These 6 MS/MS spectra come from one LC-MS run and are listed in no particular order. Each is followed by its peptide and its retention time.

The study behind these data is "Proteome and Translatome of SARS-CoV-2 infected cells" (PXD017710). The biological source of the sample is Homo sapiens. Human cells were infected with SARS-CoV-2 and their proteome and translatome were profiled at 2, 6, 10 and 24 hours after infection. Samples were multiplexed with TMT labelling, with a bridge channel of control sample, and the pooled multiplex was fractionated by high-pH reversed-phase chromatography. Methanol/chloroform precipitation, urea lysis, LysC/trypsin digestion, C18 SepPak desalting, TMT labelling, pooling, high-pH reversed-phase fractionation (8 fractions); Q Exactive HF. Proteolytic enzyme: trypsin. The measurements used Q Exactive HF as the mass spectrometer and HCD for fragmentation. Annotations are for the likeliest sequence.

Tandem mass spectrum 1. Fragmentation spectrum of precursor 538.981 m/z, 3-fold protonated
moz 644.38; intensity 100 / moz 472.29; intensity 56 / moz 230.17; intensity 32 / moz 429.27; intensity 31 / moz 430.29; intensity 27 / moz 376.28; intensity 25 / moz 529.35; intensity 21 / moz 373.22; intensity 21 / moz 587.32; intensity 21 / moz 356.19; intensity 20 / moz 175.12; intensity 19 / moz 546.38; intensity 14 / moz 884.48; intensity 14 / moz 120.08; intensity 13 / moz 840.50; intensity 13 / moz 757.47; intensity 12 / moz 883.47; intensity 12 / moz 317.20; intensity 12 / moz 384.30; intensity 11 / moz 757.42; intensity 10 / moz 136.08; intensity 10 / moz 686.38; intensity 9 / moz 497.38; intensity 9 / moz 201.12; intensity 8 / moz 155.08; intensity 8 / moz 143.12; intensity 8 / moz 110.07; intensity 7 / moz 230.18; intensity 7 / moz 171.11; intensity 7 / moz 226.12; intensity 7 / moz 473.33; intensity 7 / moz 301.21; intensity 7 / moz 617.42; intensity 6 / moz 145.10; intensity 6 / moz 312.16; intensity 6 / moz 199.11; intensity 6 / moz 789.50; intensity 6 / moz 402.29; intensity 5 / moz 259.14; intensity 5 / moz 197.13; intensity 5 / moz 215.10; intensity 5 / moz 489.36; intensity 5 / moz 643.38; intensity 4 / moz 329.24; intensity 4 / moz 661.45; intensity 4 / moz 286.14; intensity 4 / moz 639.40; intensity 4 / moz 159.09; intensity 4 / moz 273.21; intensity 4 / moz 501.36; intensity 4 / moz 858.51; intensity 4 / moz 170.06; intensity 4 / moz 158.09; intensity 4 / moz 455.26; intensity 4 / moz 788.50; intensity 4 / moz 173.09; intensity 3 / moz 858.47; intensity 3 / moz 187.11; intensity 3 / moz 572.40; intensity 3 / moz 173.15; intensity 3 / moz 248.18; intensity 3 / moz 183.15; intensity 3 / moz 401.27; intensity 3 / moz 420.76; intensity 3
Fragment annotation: y1+ +R 175.12, y3+ +PT 373.22, y4+ +V 472.29, y5+ +D 587.32, y6+ +V 686.38, y7+ +A 757.42, y8+ +T 858.47, b1+ +(tmt)-S 317.20, b2+ +L 430.29, b3+ +V 529.35, b4+ +D 644.38, b5+ +L 757.47, b6+ +T 858.51, y1-NH3+ 158.09, y2-NH3+ 259.14, y3-NH3+ 356.19, y4-NH3+ 455.26, b6-H2O+ 840.50, a2+ 402.29, a3+ 501.36, internal-AV-CO 143.12, internal-TA-CO 145.10, internal-TA-H2O 155.08, internal-AV 171.11, internal-TA 173.09, internal-VD-CO 187.11, internal-VP 197.13, internal-PT 199.11, internal-VD 215.10, internal-AVD 286.14, internal-DVP 312.16, intact tag 230.17
Likeliest peptide: (tmt)-SLVDLTAVDVPTR (0.99)
Eluted at 97.7 min

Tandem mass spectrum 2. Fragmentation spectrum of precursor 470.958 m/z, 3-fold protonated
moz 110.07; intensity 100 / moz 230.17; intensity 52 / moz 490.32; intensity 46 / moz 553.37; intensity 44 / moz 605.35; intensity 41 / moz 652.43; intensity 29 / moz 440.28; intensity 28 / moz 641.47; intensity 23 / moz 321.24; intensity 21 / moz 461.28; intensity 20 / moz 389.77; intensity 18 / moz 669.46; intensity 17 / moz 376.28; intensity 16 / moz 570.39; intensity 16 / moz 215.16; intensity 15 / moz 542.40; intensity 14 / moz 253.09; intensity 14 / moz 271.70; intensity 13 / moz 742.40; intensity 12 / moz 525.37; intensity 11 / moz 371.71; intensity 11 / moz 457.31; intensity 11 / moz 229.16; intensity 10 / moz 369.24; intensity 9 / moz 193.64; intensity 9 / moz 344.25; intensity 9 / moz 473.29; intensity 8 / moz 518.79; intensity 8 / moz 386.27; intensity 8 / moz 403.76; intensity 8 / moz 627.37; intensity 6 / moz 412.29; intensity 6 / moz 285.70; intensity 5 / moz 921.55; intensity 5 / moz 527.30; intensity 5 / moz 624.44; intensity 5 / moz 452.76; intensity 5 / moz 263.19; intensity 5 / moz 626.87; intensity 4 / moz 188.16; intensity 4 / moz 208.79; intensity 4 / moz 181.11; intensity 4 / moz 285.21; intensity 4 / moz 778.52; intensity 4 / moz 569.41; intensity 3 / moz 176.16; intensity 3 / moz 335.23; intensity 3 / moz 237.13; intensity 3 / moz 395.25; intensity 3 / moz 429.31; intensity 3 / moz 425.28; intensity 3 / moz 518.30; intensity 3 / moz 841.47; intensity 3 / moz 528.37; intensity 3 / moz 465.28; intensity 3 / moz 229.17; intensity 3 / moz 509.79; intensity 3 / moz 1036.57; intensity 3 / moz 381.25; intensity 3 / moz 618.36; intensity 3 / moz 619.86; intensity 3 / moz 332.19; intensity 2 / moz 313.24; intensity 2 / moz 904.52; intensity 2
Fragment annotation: y1+ +K(tmt) 376.28, y2+ +N 490.32, y3+ +D 605.35, y4+ +H 742.40, y4++ 371.71, y5+ +V 841.47, b1+ +(tmt)-R 386.27, b1++ 193.64, b2+ +A 457.31, b2++ 229.16, b3+ +I 570.39, b3++ 285.70, b4+ +V 669.46, b4++ 335.23, b5++ +H 403.76, b6+ +D 921.55, b6++ 461.28, b7++ +N 518.30, y2-NH3+ 473.29, b2-NH3+ 440.28, b3-NH3+ 553.37, b4-NH3+ 652.43, b5-NH3++ 395.25, b6-NH3+ 904.52, b6-NH3++ 452.76, b7-NH3++ 509.79, a2+ 429.31, a3+ 542.40, a4+ 641.47, precursor-NH3+++ 465.28, internal-VH 237.13, internal-HD 253.09, imm. H 110.07, intact tag 230.17
Likeliest peptide: (tmt)-RAIVHDNK(tmt) (0.99)
Eluted at 10.9 min

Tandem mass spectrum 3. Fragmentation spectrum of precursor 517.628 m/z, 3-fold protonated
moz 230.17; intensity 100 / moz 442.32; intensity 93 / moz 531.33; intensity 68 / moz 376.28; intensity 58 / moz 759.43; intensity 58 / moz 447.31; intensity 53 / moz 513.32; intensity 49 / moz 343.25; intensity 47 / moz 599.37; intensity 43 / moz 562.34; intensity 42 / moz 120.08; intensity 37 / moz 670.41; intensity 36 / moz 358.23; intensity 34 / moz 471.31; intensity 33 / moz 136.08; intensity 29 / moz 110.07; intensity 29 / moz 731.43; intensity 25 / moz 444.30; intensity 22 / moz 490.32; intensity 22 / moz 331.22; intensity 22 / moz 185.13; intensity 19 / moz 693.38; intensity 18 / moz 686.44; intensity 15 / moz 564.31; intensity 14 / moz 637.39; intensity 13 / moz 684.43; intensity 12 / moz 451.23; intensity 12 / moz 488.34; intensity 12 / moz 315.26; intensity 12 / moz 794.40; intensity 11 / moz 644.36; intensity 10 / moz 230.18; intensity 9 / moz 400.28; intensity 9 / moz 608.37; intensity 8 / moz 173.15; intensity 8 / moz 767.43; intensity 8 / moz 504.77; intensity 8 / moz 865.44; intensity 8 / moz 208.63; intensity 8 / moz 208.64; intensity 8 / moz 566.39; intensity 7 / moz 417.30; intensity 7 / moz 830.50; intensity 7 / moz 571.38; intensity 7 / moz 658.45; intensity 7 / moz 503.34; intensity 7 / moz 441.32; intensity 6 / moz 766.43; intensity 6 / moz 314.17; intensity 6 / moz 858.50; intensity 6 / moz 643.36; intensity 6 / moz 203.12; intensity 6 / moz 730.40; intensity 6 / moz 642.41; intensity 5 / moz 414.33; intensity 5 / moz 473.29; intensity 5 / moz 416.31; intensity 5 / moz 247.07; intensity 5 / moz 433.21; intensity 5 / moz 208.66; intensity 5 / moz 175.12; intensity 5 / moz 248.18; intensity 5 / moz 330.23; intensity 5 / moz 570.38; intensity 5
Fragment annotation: y1+ +K(tmt) 376.28, y2+ +A 447.31, y3+ +D 562.34, y4+ +M 693.38, b1+ +(tmt)-T 331.22, b2+ +I 444.30, b3+ +S 531.33, b5+ +PM 759.43, b6+ +V 858.50, b3-H2O+ 513.32, a2+ 416.31, a3+ 503.34, a5+ 731.43, a6+ 830.50, intact tag 230.17
Likeliest peptide: (tmt)-TISPMVMDAK(tmt) (0.99)
Eluted at 77.0 min

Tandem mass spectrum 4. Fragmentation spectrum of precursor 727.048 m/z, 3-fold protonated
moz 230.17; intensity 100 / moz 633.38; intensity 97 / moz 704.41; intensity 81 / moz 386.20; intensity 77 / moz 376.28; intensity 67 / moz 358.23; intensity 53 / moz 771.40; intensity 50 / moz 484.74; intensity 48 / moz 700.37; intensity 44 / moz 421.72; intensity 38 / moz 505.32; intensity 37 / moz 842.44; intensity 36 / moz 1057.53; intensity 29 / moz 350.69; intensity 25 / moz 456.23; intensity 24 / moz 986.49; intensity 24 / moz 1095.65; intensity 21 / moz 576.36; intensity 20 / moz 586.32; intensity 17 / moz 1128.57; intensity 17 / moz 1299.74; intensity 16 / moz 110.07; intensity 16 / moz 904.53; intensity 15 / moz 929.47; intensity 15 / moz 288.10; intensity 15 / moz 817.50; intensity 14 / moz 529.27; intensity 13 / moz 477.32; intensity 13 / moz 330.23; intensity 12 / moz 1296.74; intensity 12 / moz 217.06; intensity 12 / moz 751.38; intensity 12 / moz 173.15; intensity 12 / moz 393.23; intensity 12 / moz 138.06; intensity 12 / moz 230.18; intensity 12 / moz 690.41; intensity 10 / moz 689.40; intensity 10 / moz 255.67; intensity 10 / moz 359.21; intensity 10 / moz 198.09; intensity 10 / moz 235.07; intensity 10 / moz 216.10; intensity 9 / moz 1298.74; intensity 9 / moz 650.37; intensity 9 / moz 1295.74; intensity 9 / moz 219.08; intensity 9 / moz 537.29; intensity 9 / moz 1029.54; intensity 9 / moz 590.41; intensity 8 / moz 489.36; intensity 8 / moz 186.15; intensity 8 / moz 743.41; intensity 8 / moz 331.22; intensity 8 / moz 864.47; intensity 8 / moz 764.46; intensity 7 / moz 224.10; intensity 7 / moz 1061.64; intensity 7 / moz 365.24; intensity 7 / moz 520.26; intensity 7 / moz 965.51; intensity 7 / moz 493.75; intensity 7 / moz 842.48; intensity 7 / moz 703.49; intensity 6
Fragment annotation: y1+ +K(tmt) 376.28, y2+ +E 505.32, y3+ +A 576.36, y4+ +G 633.38, y5+ +A 704.41, y6+ +L 817.50, y7+ +S 904.53, b1+ +(tmt)-Q 358.23, b3+ +PM 586.32, b4+ +N 700.37, b5+ +A 771.40, b6+ +A 842.44, b7+ +S 929.47, b8+ +G 986.49, b9+ +A 1057.53, b10+ +A 1128.57, a1+ 330.23, a5+ 743.41, a9+ 1029.54, internal-ASG-H2O 198.09, internal-ASG 216.10, internal-M(ox)S-H2O 217.06, internal-AM(ox) 219.08, internal-M(ox)S 235.07, intact tag 230.17
Likeliest peptide: (tmt)-QPMNAASGAAM(ox)SLAGAEK(tmt) (0.99)
Eluted at 67.7 min

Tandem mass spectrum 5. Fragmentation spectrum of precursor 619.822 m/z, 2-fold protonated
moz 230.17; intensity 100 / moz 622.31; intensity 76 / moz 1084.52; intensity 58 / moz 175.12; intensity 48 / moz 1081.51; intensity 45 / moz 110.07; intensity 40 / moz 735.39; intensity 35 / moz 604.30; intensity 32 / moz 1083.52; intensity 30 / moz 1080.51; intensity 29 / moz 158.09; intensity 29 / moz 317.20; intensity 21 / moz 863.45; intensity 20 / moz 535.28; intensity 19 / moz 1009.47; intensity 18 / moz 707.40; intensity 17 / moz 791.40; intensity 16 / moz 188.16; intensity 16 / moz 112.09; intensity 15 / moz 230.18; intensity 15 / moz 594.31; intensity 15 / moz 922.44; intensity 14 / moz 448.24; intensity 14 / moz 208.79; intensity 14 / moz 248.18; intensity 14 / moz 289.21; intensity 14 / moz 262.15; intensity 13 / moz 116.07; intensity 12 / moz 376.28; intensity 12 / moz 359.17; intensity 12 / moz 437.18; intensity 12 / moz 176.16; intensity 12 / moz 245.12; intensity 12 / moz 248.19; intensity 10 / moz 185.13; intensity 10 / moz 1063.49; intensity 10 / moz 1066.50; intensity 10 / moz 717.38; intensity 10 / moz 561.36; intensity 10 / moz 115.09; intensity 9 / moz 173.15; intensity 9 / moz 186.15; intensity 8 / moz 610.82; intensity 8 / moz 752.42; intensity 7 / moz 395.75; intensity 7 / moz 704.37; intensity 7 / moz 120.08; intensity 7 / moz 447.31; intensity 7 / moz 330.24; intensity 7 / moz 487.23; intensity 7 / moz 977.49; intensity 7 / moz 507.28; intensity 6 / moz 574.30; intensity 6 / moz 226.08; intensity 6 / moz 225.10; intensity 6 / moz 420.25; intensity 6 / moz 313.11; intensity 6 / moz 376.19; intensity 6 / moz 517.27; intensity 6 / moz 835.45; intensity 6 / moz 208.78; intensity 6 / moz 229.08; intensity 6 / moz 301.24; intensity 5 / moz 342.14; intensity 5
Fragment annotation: y1+ +R 175.12, y2+ +S 262.15, y3+ +N 376.19, y6+ +SLQ 704.37, y7+ +S 791.40, y8+ +M 922.44, b1+ +(tmt)-S 317.20, b2+ +M 448.24, b3+ +S 535.28, b4+ +S 622.31, b5+ +L 735.39, b6+ +Q 863.45, b7+ +N 977.49, y1-NH3+ 158.09, y2-NH3+ 245.12, y3-NH3+ 359.17, y4-NH3+ 487.23, b3-H2O+ 517.27, b4-H2O+ 604.30, b5-H2O+ 717.38, a1+ 289.21, a2+ 420.25, a3+ 507.28, a4+ 594.31, a5+ 707.40, a6+ 835.45, precursor-H2O++ 610.82, imm. R-NH3 112.09, intact tag 230.17
Likeliest peptide: (tmt)-SMSSLQNSR (0.99)
Eluted at 19.2 min

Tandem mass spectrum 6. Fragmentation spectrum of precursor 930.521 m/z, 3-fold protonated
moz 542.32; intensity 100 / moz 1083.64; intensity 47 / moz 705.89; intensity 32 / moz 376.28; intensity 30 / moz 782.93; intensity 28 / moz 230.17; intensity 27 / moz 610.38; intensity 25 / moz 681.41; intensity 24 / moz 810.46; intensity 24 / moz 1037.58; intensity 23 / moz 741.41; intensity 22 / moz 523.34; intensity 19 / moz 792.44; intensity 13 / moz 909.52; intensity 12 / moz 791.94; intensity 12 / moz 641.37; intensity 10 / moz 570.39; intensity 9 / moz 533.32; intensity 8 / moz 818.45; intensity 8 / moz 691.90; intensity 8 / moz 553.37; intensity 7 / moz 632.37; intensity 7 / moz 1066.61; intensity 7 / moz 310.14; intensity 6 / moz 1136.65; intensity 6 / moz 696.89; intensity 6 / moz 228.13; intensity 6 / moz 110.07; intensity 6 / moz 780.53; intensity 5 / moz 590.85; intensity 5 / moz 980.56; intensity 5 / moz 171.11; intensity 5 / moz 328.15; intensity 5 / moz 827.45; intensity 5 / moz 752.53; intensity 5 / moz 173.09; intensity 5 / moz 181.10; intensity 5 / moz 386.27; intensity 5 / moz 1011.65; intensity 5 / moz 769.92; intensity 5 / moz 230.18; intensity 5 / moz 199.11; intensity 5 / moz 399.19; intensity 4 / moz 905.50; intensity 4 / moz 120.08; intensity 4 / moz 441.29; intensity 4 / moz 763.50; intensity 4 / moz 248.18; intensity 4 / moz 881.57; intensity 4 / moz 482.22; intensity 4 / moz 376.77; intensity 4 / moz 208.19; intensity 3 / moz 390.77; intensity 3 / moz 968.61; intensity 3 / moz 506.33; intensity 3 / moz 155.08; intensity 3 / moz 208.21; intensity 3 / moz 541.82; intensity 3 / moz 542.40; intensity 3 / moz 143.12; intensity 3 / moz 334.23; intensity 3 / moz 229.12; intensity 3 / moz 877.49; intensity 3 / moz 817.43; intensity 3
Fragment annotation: y1+ +K(tmt) 376.28, y2+ +F 523.34, y3+ +S 610.38, y4+ +A 681.41, y5+ +E 810.46, y6+ +V 909.52, y7+ +A 980.56, y8+ +G 1037.58, y9+ +V 1136.65, b1+ +(tmt)-R 386.27, b3+ +LA 570.39, b4++ +P 334.23, b5+ +I 780.53, b5++ 390.77, b6+ +T 881.57, b6++ 441.29, b7+ +S 968.61, b8+ +D 1083.64, b8++ 542.32, b9++ +P 590.85, b10++ +T 641.37, b11++ +E 705.89, b12++ +A 741.41, b13++ +T 791.94, b14++ +A 827.45, b16++ +VG 905.50, y5-H2O+ 792.44, b3-NH3+ 553.37, b5-NH3+ 763.50, b8-NH3+ 1066.61, b8-H2O++ 533.32, b10-H2O++ 632.37, b11-H2O++ 696.89, b13-H2O++ 782.93, b14-H2O++ 818.45, a3+ 542.40, a5+ 752.53, internal-AV-CO 143.12, internal-AT-H2O 155.08, internal-AV 171.11, internal-AT 173.09, internal-PT-H2O 181.10, internal-PT 199.11, internal-AVG 228.13, internal-VE 229.12, internal-PTE-H2O 310.14, internal-PTE 328.15, internal-PTEA 399.19, imm. F 120.08, intact tag 230.17
Likeliest peptide: (tmt)-RLAPITSDPTEATAVGAVEASFK(tmt) (0.99)
Eluted at 107.5 min